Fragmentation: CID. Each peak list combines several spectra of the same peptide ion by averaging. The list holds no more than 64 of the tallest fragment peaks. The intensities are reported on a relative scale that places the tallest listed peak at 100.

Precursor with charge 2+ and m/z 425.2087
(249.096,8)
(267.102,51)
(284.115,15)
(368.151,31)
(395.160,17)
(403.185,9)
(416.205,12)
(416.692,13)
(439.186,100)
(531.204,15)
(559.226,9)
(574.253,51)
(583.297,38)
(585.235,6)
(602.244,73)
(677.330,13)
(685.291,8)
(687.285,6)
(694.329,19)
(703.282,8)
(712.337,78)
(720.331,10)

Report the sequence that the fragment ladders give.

The precursor m/z of 425.2087 at charge 2+ translates to a neutral mass of 848.403 Da.

b ions read from the N-terminal end; the starting point is a proton (1.007):
b2 267.102: +266.095 = a gap that fits E + H (order open)
b3 368.151: +101.049 = T
b4 439.186: +71.035 = A
b5 602.244: +163.058 = Y
b6 703.282: +101.038 = T
What is left from the last b ion to MH+ less water: 128.12 = K

Combined: [266.095 Da]TAYTK. These steps give only the mass of each gap.

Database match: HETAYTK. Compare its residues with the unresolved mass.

Gap 266.095 -> HE (266.102)
Whole peptide: calculated 848.403 Da, measured 848.403.

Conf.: 0.99
What each peak is: y5 583.297, y6 712.337, b2 267.102, b3 368.151, b4 439.186, b5 602.244, b6 703.282, y6-H2O 694.329, b2-H2O 249.096, b6-H2O 685.291, a5 574.253, precursor-NH3(2+) 416.692